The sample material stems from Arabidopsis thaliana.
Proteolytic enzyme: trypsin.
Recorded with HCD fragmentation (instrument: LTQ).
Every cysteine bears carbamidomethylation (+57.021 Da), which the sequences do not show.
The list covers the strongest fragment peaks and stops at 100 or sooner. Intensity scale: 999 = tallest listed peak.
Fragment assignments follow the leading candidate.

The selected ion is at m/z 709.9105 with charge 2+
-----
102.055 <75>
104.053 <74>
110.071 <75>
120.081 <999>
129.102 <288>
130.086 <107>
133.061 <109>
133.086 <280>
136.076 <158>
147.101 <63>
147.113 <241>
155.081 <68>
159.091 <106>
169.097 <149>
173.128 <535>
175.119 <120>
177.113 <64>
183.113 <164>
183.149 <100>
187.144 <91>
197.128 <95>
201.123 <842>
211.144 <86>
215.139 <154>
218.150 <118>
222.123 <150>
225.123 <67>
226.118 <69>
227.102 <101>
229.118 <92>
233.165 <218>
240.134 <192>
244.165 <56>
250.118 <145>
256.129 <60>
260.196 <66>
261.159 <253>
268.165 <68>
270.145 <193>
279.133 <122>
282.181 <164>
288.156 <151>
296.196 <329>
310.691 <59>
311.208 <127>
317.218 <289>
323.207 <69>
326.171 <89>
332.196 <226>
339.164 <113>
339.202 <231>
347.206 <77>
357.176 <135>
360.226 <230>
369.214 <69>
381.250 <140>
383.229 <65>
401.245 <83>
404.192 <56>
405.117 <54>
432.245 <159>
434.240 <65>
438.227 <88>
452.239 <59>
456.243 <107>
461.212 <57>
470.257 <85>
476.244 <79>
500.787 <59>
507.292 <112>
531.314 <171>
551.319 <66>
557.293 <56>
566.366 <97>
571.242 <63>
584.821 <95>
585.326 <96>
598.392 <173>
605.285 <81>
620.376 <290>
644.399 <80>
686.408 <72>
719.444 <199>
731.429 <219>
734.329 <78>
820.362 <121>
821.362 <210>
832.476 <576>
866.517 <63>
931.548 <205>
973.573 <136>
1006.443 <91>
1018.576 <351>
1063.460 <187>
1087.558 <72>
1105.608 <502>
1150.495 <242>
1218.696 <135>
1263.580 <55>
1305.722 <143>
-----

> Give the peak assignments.
147.113 -> y1 +K | 260.196 -> y2 +L | 317.218 -> y3 +G | 432.245 -> y4 +D | 531.314 -> y5 +V | 644.399 -> y6 +I | 731.429 -> y7 +S | 832.476 -> y8 +T | 931.548 -> y9 +V | 1018.576 -> y10 +S | 1105.608 -> y11 +S | 1218.696 -> y12 +L | 1305.722 -> y13 +S | 201.123 -> b2 +IS | 129.102 -> y1-18 | 130.086 -> y1-17 | 500.787 -> y10-18(2+) | 183.113 -> b2-18 | 296.196 -> b3-18 | 383.229 -> b4-18 | 470.257 -> b5-18 | 173.128 -> a2 | 270.145 -> int(SLS-18) | 288.156 -> int(SLS)

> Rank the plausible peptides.
ISLSSVTSIVDGLK 0.99

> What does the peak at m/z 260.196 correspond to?
For m/z 260.196, the assignment is y2: the last 2 residues (LK), charge 1+.

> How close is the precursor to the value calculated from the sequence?
m/z calculated: 709.9087. Resulting error: +2.6 ppm.